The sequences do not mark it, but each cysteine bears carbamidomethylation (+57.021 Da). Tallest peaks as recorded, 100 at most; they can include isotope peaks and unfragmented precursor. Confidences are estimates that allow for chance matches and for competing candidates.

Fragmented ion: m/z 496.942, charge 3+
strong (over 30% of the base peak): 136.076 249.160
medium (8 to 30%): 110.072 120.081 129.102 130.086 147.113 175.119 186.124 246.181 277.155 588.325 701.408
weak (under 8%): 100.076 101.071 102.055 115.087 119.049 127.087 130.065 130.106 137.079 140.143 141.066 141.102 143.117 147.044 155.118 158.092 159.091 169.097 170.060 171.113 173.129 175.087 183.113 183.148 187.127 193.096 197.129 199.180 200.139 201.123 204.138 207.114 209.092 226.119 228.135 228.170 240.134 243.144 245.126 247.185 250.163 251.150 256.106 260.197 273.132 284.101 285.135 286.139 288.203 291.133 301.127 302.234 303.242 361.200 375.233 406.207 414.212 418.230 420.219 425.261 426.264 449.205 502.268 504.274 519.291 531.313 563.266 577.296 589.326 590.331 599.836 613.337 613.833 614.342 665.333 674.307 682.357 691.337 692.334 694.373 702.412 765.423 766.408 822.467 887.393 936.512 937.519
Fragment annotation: 129.102 [y1-H2O+] | 130.086 [y1-NH3+] | 130.106 [y1-H2O+ iso1] | 136.076 [immonium Y] | 137.079 [immonium Y iso1] | 143.117 [LG-CO internal] | 147.113 [y1+] | 171.113 [LG internal] | 200.139 [LN-CO internal] | 228.135 [LN internal] | 228.170 [y2-H2O+] | 243.144 [NK internal] | 246.181 [y2+] | 247.185 [y2+ iso1] | 249.160 [a2+] | 250.163 [a2+ iso1] | 277.155 [b2+] | 286.139 [LGD internal] | 406.207 [NKY internal] | 418.230 [y4+] | 449.205 [YLGD internal] | 519.291 [YLNK internal] | 531.313 [y5+] | 694.373 [y6+] | 822.467 [y7+] | 936.512 [y8+] | 937.519 [y8+ iso1]
ID: YIYLNKYLGDVK
Posterior probability: 0.99
Modifications: none
Calculated mass: 1487.8024 Da
Backbone bonds with an ion: 8 of 11
Taxon: Homo sapiens
Measured neutral mass: 1487.804 Da

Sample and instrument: Organism of origin: Homo sapiens. Cells stimulated with interleukin 1-beta, fractionated into cytoplasmic protein fraction, digested for bottom-up proteomics; data-dependent acquisition on a Q Exactive orbitrap, MaxQuant label-free quantification. The proteins underwent trypsin digestion. For these spectra the fragmentation method was HCD.